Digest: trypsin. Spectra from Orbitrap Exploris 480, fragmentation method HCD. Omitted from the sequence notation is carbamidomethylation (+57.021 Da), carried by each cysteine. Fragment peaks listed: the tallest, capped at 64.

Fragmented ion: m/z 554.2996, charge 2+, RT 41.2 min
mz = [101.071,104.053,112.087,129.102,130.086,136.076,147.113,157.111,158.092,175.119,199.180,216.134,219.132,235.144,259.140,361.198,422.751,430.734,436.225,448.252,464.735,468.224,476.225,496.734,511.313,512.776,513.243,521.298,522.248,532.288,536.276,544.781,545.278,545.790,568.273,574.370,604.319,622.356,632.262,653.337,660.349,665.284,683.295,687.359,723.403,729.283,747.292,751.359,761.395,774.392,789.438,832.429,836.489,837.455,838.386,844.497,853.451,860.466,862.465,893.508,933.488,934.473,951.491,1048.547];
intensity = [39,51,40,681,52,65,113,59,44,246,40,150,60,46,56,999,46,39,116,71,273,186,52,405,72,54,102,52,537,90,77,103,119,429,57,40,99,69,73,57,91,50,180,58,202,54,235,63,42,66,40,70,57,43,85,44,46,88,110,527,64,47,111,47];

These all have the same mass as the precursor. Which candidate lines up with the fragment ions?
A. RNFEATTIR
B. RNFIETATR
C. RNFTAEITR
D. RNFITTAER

RNFIETATR, candidate B.

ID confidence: confident, 99%
Peak labels: immonium R-NH3 at 112.087 | y1-NH3 at 158.092 | y1 at 175.119 | y2-NH3 at 259.140 | y4 at 448.252 | prec-NH3^2 at 545.790 | b5 at 660.349 | b6 at 761.395 | b7 at 832.429 | y7 at 837.455 | b8 at 933.488 | y8-NH3 at 934.473 | y8 at 951.491
Another precursor seems to contribute: SKGITYAQLK [z=2] - y1 at 147.113 | b2 at 216.134 | y5 at 622.356 | y6 at 723.403 | y7 at 836.489 | y8 at 893.508